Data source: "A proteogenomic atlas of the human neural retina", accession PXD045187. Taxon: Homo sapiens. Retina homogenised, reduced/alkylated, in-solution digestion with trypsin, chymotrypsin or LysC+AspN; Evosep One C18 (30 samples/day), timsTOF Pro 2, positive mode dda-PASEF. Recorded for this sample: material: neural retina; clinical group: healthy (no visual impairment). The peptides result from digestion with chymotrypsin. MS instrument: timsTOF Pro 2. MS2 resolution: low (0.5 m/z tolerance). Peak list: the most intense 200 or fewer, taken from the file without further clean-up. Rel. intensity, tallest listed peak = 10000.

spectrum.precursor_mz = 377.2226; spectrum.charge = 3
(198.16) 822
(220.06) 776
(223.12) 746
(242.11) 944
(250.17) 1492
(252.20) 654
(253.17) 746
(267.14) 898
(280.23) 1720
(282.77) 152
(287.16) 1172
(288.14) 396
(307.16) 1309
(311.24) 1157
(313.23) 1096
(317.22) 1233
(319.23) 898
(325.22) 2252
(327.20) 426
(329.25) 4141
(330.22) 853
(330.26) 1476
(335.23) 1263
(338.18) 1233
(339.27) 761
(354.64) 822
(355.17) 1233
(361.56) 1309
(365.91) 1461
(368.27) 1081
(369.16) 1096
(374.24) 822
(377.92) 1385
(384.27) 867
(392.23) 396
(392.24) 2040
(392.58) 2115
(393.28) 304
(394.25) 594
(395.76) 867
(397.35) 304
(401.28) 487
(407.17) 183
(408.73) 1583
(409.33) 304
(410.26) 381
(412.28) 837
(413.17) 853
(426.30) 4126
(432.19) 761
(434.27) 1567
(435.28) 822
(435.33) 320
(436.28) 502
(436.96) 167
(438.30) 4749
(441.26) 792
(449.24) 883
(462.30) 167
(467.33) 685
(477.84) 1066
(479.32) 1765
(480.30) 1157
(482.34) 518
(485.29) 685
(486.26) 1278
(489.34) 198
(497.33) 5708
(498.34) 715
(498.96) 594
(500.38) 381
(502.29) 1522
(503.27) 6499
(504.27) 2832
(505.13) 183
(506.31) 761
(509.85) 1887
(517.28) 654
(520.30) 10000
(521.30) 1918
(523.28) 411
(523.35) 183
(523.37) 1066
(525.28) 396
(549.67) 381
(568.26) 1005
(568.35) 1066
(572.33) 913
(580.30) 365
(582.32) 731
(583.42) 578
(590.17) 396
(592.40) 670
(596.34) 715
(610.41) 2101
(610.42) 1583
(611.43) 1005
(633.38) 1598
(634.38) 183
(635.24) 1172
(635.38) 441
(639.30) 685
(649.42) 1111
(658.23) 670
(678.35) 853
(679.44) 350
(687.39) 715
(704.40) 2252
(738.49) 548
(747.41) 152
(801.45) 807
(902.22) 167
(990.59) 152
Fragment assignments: 335.23 y3 +STK | 392.24 y4 +G | 520.30 y5 +Q | 633.38 y6 +L | 704.40 y7 +A | 801.45 y8 +P | 401.28 y8++ | 329.25 b3 +SKI | 426.30 b4 +P | 497.33 b5 +A | 610.41 b6 +L | 738.49 b7 +Q | 374.24 y4-H2O | 503.27 y5-NH3 | 687.39 y7-NH3 | 198.16 b2-H2O | 311.24 b3-H2O | 479.32 b5-H2O | 592.40 b6-H2O | 317.22 y6++ or y3-H2O | 498.34 b5 M+1 | 504.27 y5-NH3 M+1 | 521.30 y5 M+1 | 634.38 y6 M+1
Proposed peptide: SKIPALQGSTK
Conf.: 0.99
Elemental formula: C49H88N14O16
Calculated monoisotopic mass: 1128.6503 Da
Precursor error: -3.8 ppm
Explained intensity: 41%
Bonds covered: 6 of 10
Source protein: Isoform 4 of Microtubule-associated protein 2 (MAP2, P11137-4)
Protein's organism: Homo sapiens
Stretches of unproven order: S1-I3, S9-K11